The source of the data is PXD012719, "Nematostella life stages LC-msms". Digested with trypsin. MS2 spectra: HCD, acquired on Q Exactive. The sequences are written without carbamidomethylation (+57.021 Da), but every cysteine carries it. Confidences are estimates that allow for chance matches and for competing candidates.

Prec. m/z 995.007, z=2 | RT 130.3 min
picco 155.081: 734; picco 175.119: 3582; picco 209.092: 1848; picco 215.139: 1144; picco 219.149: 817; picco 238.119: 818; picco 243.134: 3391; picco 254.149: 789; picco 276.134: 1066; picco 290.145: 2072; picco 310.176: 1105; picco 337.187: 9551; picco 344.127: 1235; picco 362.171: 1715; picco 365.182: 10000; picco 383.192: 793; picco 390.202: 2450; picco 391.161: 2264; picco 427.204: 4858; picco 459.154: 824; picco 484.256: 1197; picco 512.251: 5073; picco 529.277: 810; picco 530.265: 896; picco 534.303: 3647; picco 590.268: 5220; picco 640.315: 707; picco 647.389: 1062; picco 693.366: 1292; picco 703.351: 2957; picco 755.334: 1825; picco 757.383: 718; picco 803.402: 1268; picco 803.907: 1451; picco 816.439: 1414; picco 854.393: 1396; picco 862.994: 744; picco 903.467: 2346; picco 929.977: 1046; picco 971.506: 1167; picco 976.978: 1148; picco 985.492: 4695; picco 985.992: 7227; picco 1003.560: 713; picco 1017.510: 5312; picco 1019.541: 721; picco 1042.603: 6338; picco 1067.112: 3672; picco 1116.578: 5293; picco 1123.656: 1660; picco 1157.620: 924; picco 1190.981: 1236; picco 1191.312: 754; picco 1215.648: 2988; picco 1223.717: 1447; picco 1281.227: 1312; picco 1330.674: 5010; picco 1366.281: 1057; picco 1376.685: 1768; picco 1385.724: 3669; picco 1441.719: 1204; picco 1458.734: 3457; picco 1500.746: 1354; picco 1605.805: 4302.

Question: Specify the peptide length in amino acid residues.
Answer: 17 residues.

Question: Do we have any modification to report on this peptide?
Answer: The answer is no.

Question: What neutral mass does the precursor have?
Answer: Take the m/z, subtract 1.00728, multiply what remains by 2, and you get 1987.999 Da.

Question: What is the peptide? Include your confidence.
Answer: {"LEFVDPMDPQGIIPVYR": "98%"}

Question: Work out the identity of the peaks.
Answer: 175.12: y1 | 215.14: a2 | 243.13: b2 | 344.13: internal DPM | 362.17: internal FVD | 390.20: b3 | 459.15: internal DPMD | 534.30: y4 | 647.39: y5 | 693.37: y12++ | 1042.60: y9 | 1157.62: y10 | 1385.72: y12 | 1500.75: y13
Probable second peptide in the scan: EPGVFQDVVNSLLYHDR, 2+, precursor 994.50. Ions: 290.15: y2 | 383.19: b4 | 427.20: y3 | 530.27: b5 | 590.27: y4 | 703.35: y5 | 816.44: y6 | 903.47: y7 | 1017.51: y8 | 1116.58: y9 | 1215.65: y10 | 1330.67: y11 | 1458.73: y12 | 1605.81: y13